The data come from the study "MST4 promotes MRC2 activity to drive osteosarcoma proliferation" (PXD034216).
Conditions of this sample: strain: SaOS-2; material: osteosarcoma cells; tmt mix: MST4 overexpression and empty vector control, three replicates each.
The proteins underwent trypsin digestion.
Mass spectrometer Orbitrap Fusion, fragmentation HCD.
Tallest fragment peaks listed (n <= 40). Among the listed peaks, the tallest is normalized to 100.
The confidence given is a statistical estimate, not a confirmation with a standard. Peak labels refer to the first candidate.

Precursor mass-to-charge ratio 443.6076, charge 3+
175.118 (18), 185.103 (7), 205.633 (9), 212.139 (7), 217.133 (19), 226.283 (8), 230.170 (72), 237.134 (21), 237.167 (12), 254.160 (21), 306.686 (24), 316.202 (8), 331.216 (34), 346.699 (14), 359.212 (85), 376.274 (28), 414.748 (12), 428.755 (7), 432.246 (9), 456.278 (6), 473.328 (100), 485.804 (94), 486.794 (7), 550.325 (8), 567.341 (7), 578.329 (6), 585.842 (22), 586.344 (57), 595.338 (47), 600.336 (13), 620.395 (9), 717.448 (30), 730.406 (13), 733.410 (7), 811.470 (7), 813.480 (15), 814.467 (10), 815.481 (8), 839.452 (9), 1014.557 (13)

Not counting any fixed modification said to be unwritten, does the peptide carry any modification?
Yes. Modification list: a TMT 6/10/11-plex tag on the N-terminus and a TMT 6/10/11-plex tag on K7.

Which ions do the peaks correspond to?
376.27: y1+, 473.33: y2+, 237.17: y2++, 620.40: y3+, 717.45: y4+, 485.80: y6++, 359.21: b1+, 306.69: b3++, 595.34: b3-NH3+, 346.70: b4-NH3++, 839.45: b5-NH3+, 331.22: a1+, 254.16: internal PR, 230.17: cleaved tag

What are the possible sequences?
1. (tmt)-EPRPFPK(tmt) | 0.98